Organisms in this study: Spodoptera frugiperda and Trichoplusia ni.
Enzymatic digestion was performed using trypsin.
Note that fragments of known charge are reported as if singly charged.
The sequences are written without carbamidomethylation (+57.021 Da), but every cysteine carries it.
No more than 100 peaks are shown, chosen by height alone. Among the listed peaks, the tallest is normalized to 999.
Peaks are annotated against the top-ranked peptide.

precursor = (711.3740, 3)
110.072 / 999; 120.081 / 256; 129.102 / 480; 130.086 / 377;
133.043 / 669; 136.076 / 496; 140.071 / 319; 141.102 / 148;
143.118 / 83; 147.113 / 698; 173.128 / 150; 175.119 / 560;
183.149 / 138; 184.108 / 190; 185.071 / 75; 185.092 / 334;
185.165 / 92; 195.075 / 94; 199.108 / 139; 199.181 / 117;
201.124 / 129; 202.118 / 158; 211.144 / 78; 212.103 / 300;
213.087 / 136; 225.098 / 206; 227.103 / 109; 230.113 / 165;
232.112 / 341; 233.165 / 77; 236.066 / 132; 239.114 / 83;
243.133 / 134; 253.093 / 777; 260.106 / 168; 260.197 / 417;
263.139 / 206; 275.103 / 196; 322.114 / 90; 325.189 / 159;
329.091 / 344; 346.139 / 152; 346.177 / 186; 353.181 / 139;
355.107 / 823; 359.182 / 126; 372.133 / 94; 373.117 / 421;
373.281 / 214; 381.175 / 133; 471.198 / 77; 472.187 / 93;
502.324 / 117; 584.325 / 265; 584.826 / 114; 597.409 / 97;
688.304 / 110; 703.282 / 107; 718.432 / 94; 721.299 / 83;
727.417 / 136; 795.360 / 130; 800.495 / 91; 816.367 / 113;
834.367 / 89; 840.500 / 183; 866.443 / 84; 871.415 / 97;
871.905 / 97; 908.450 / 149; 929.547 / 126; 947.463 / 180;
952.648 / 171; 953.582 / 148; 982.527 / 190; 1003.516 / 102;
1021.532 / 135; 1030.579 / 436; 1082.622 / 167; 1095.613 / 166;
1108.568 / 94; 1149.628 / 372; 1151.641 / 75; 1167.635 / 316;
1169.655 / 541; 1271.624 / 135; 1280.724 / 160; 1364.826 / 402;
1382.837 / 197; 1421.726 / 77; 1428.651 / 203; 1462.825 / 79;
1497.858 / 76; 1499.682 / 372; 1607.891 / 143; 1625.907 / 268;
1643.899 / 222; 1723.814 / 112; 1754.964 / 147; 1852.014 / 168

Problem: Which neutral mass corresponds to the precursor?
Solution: 2131.100 Da, which is the difference m/z − 1.00728 multiplied by 3.

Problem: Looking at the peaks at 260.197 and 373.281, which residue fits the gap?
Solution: The spacing comes out at 113.084. That corresponds to leucine or isoleucine (L/I), residue mass 113.084.

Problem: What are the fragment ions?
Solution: 147.113 [y1], 260.197 [y2], 373.281 [y3], 502.324 [y4], 800.495 [y7], 1030.579 [y9], 1167.635 [y10], 584.325 [y10(2+)], 1280.724 [y11], 1643.899 [y14], 230.113 [b2], 129.102 [y1-H2O], 130.086 [y1-NH3], 1149.628 [y10-H2O], 1462.825 [y13-H2O], 212.103 [b2-H2O], 213.087 [b2-NH3], 372.133 [b3-H2O], 373.117 [b3-NH3], 471.198 [b4-H2O], 472.187 [b4-NH3], 721.299 [b6-H2O], 947.463 [b8-H2O], 1428.651 [b12-H2O], 1499.682 [b13-H2O], 871.415 [b15-H2O(2+)], 871.905 [b15-NH3(2+)], 202.118 [a2], 110.072 [immonium H], 133.043 [immonium C(cam)], 136.076 [immonium Y], 584.826 [y10(2+)+i]

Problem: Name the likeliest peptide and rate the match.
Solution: QTCVYSLLHTENALELLK (confident)

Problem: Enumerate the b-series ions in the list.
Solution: b2.